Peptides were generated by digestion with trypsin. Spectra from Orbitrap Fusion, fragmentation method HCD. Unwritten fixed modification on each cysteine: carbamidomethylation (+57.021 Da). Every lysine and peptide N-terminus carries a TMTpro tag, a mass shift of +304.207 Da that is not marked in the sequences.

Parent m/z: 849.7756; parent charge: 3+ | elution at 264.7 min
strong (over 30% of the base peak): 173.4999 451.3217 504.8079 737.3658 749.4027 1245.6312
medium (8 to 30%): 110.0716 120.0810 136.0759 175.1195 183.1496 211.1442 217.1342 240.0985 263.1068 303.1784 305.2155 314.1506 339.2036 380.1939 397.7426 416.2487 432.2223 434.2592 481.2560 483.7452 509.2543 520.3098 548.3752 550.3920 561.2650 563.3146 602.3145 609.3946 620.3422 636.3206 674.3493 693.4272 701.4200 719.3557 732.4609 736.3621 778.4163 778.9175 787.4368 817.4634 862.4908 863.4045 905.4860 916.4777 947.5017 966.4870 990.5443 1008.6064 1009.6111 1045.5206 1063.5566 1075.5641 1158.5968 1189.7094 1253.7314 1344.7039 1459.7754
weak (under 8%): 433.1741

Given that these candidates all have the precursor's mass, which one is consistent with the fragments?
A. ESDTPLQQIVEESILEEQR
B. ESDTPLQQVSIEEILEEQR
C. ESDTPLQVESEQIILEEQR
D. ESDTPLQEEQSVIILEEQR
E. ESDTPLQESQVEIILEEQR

Answer B: ESDTPLQQVSIEEILEEQR. Matches (b and y ions) = 12 for A, 16 for B, 11 for C, 11 for D and 11 for E.

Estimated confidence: 0.99
Fragment matches: 175.1195 is y1, 303.1784 is y2, 305.2155 is cleaved tag, 339.2036 is internal PLQ, 432.2223 is y3, 434.2592 is b1, 561.2650 is y4, 636.3206 is b3, 674.3493 is y5, 719.3557 is b4-H2O, 737.3658 is b4, 787.4368 is y6, 916.4777 is y7, 947.5017 is b6, 1045.5206 is y8, 1075.5641 is b7, 1158.5968 is y9, 1245.6312 is y10, 1344.7039 is y11